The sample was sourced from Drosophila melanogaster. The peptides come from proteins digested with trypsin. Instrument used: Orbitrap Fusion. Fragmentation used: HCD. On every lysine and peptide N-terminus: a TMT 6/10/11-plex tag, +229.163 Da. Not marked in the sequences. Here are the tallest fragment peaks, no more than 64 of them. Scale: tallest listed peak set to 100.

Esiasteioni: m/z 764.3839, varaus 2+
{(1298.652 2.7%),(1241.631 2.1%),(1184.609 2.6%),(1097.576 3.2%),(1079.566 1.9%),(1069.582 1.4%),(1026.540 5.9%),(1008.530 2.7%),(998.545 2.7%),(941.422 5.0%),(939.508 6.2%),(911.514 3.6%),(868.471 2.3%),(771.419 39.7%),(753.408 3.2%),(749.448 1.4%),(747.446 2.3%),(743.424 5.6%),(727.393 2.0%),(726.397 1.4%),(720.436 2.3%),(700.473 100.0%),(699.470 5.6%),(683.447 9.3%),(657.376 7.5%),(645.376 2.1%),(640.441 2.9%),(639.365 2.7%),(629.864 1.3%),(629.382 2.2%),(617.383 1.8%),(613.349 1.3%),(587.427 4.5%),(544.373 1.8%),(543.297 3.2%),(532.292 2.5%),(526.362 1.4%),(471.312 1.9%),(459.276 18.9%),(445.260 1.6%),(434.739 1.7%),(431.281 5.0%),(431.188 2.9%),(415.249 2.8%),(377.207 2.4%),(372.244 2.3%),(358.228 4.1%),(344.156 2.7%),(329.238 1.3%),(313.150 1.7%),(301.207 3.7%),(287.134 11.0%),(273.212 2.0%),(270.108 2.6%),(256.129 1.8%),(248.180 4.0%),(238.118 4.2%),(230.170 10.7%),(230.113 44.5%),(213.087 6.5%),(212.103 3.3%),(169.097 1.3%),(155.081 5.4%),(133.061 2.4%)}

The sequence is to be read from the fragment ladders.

The precursor sits at m/z 764.3839 with charge 2+, so the neutral mass is 1526.753 Da.

y ladder, starting at 19.018 for water plus a proton, read from the C-terminus:
y1 133.061: +114.043 = N
y2 230.113: +97.052 = P
y3 287.134: +57.021 = G
y4 344.156: +57.022 = G
y5 431.188: +87.032 = S
Last y ion to whole peptide (MH+): 1096.57 = a gap that this step does not resolve

b-ion ladder, read starting at the N-terminus, from a single proton (1.007):
b1 301.207: +300.200 = A with the terminal +229.16
b2 358.228: +57.021 = G
b3 459.276: +101.048 = T
b5 657.376: +198.100 = maybe P + T; order not shown
b6 771.419: +114.043 = N
b7 868.471: +97.052 = P
b8 939.508: +71.037 = A
b9 1026.540: +87.032 = S
b10 1097.576: +71.036 = A
b11 1184.609: +87.033 = S
b12 1241.631: +57.022 = G
b13 1298.652: +57.021 = G
From the last b ion to the whole peptide (MH+, less water): 211.10 = maybe N + P; order not shown

These singly charged ions give only part of the sequence: AGT(198.100 Da)NPASASGGPN.

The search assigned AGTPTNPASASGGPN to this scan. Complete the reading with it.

198.100: PT, 198.100 by calculation
Peptide mass: 1526.753 Da (calculated).

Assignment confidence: very high
Fragment ions:
  133.061 y1
  230.113 y2
  287.134 y3
  344.156 y4
  431.188 y5
  301.207 b1
  358.228 b2
  459.276 b3
  657.376 b5
  771.419 b6
  868.471 b7
  939.508 b8
  1026.540 b9
  1097.576 b10
  1184.609 b11
  1241.631 b12
  1298.652 b13
  212.103 y2-H2O
  213.087 y2-NH3
  270.108 y3-NH3
  639.365 b5-H2O
  753.408 b6-H2O
  1008.530 b9-H2O
  1079.566 b10-H2O
  273.212 a1
  431.281 a3
  629.382 a5
  743.424 a6
  911.514 a8
  998.545 a9
  1069.582 a10
  155.081 int. GP
  169.097 int. PA
  238.118 int. GTP-H2O
  256.129 int. GTP
  313.150 int. PTN
  230.170 intact tag